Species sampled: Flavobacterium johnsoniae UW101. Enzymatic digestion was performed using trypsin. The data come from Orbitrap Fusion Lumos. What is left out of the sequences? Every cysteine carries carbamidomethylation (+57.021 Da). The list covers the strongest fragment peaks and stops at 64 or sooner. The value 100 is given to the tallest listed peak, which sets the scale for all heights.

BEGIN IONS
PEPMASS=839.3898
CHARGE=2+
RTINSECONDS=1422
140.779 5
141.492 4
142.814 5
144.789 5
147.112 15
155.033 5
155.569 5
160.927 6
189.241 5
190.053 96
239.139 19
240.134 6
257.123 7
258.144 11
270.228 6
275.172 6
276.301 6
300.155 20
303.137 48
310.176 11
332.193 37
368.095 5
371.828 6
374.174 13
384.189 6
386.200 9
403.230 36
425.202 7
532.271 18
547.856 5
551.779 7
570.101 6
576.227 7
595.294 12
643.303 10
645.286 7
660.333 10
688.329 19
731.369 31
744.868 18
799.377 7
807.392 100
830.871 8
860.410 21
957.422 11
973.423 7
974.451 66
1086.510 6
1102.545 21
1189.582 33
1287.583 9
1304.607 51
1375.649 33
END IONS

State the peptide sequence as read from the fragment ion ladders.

Precursor (2+) at m/z 839.3898: neutral mass 1676.765 Da.

y series, reading in from the C-terminus, initial value water plus a proton (19.018):
y1 147.112: +128.094 = K
y2 275.172: +128.060 = Q
y3 332.193: +57.021 = G
y4 403.230: +71.037 = A
y5 532.271: +129.041 = E
y6 660.333: +128.062 = Q
y7 731.369: +71.036 = A
y8 860.410: +129.041 = E
y9 974.451: +114.041 = N
y10 1102.545: +128.094 = K
y11 1189.582: +87.037 = S
y12 1304.607: +115.025 = D
y13 1375.649: +71.042 = A
Beyond the last y ion, up to the whole peptide (MH+): 302.12 = an unread stretch

Beginning at a proton (1.007), read the b ions from the N-terminus:
b1 190.053: +189.046 = M(+15.99) with the terminal +42.01
b2 303.137: +113.084 = L/I
b3 374.174: +71.037 = A

The sequence assigned to this spectrum is (ac)-M(ox)IADSKNEAQEAGQK, and its computed mass is 1676.768 Da. The masses do not tell L from I, so that choice is not read from the ladders.

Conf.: 90%
Identified fragments:
y1: 147.112
b1: 190.053
b2-CH4SO: 239.139
internal AGQ: 257.123
y2-NH3: 258.144
y2: 275.172
internal IAD: 300.155
b2: 303.137
b3-CH4SO: 310.176
y3: 332.193
b3: 374.174
y4-NH3: 386.200
y4: 403.230
b4-CH4SO: 425.202
y5: 532.271
y10 2+: 551.779
y11 2+: 595.294
y6-NH3: 643.303
y6: 660.333
y13 2+: 688.329
y7: 731.369
y14 2+: 744.868
parent-CH4SO 2+: 807.392
parent-NH3 2+: 830.871
y8: 860.410
y9-NH3: 957.422
y9: 974.451
y10: 1102.545
y11: 1189.582
y12-NH3: 1287.583
y12: 1304.607
y13: 1375.649